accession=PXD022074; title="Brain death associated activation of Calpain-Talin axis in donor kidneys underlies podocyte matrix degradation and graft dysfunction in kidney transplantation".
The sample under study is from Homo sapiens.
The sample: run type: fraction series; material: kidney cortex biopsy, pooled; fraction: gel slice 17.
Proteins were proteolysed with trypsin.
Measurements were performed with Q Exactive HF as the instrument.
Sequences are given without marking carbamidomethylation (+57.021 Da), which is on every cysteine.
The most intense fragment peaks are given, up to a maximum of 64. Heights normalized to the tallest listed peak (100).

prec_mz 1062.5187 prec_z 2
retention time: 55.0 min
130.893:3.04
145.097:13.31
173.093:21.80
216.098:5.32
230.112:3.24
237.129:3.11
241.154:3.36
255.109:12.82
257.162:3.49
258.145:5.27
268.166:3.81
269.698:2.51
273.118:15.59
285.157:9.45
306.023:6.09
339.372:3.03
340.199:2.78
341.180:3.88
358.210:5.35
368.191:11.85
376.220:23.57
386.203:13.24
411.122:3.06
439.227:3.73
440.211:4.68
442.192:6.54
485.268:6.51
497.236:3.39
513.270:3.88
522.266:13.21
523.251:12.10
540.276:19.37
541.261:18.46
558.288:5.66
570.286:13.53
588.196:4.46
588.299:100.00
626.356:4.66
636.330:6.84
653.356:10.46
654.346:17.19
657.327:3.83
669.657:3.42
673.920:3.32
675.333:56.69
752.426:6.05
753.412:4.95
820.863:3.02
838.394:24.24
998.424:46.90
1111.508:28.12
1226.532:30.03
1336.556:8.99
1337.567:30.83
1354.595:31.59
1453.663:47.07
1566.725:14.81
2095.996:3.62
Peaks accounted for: 376.22 is y3; 588.30 is y5; 675.33 is y6; 838.39 is y7; 998.42 is y8; 1111.51 is y9; 1226.53 is y10; 1354.60 is y11; 1453.66 is y12; 173.09 is b2; 558.29 is b6; 257.16 is y2-H2O; 258.15 is y2-NH3; 358.21 is y3-H2O; 570.29 is y5-H2O; 657.33 is y6-H2O; 1337.57 is y11-NH3; 268.17 is b3-H2O; 439.23 is b5-H2O; 440.21 is b5-NH3; 540.28 is b6-H2O; 541.26 is b6-NH3; 653.36 is b7-H2O; 654.35 is b7-NH3; 752.43 is b8-H2O; 753.41 is b8-NH3; 145.10 is a2; 216.10 is int(NT); 230.11 is int(TQ); 255.11 is int(GNT-H2O); 273.12 is int(GNT); 285.16 is int(IGN); 386.20 is int(IGNT); 442.19 is int(PDTQ)
Top hit: TAIGNTLVQDICYSPDTQK (confident)
Modified residues: only the fixed ones; Molecular formula: C90H146N24O33S; Explained intensity: 83%; Backbone bonds with an ion: 11 of 18; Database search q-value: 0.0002; Source protein: Phenazine biosynthesis-like domain-containing protein (PBLD, P30039); Species: Homo sapiens; Measured neutral mass: 2123.023 Da